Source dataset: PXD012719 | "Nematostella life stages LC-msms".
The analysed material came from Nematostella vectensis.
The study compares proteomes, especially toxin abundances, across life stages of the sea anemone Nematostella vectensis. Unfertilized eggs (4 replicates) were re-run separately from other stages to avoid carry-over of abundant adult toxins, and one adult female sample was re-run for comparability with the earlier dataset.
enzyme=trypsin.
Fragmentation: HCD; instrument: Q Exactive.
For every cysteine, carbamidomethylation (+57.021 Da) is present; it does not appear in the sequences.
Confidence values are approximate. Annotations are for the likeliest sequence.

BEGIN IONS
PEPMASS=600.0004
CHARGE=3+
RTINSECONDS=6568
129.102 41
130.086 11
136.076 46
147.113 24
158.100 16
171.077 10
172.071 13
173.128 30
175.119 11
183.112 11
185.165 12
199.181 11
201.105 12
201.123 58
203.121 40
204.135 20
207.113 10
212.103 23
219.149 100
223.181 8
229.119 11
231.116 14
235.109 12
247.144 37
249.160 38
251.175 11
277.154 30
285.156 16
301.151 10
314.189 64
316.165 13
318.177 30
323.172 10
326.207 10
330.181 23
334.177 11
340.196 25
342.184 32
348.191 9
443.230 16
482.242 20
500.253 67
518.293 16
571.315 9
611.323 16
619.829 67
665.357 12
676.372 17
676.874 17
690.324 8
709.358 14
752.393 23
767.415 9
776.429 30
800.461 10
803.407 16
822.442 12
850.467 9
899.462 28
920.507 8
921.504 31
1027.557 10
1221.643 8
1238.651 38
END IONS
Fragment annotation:
m/z 147.11: y1 +K
m/z 204.14: y2 +G
m/z 318.18: y3 +N
m/z 518.29: y5 +SI
m/z 665.36: y6 +F
m/z 752.39: y7 +S
m/z 899.46: y8 +F
m/z 1027.56: y9 +K
m/z 1238.65: y11 +PN
m/z 619.83: y11++
m/z 676.37: y12++ +L
m/z 776.43: y14++ +SL
m/z 247.14: b2 +VF
m/z 334.18: b3 +S
m/z 129.10: y1-H2O
m/z 130.09: y1-NH3
m/z 301.15: y3-NH3
m/z 316.17: b3-H2O
m/z 219.15: a2
m/z 285.16: internal ING
m/z 330.18: internal FSL-H2O
m/z 340.20: internal PNK
m/z 348.19: internal FSL
m/z 676.87: y12++ 13C
Top candidate: VFSLLPNKFSFSINGK
Match confidence: very high, 99%
PTMs: none
Monoisotopic mass: 1796.9825 Da
Precursor error: -1.7 ppm
Bonds covered: 12 of 15
Protein: Beta-hexosaminidase (NEMVEDRAFT_v1g237718, A7RET7)
Taxon: Nematostella vectensis
Measured neutral mass: 1796.979 Da